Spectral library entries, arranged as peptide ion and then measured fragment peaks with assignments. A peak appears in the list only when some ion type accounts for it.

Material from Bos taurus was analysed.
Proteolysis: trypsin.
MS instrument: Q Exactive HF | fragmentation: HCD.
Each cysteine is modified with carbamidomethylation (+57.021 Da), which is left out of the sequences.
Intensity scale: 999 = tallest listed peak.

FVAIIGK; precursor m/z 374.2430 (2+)
147.1133:999 "y1"
120.0810:962 "immonium F"
219.1497:735 "a2"
204.1347:588 "y2"
501.3385:443 "y5"
317.2195:412 "y3"
129.1026:380 "y1-18"
130.0867:246 "y1-17"
247.1466:172 "b2"
600.4075:114 "y6"
430.3001:106 "y4"
186.1255:92 "y2-18"
284.1964:81 "VAI internal"
318.1802:55 "b3"
Match probability: 99%

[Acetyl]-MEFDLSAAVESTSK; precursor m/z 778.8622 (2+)
879.4406:999 "y9"
303.1013:904 "b2"
174.0581:894 "b1"
392.1445:584 "EFD internal"
792.4090:564 "y8"
721.3713:485 "y7"
1107.5483:476 "y11"
551.2670:475 "y5"
422.2260:469 "y4"
120.0810:468 "immonium F"
374.1341:409 "EFD-18 internal"
992.5223:400 "y10"
650.3332:354 "y6"
146.0635:346 "a1"
565.1907:272 "b4"
1254.6119:241 "y12"
259.1089:230 "EF-18 internal"
129.1024:198 "y1-18"
147.1131:179 "y1"
450.1680:177 "b3"
234.1453:163 "y2"
201.1245:160 "LS internal"
335.1932:157 "y3"
249.1249:129 "EF-28 internal"
263.1029:127 "FD internal"
171.1119:111 "AV internal"
533.2555:110 "y5-18"
861.4297:101 "y9-18"
774.4042:87 "y8-18"
229.1196:83 "DL internal"
747.3001:83 "b6-18"
678.2808:81 "b5"
818.3418:78 "b7-18"
173.1280:66 "LS-28 internal"
703.3652:65 "y7-18"
1236.6125:61 "y12-18"
277.1183:59 "EF internal"
316.1489:58 "DLS internal"
230.1149:56 "SAA internal"
Match probability: 99%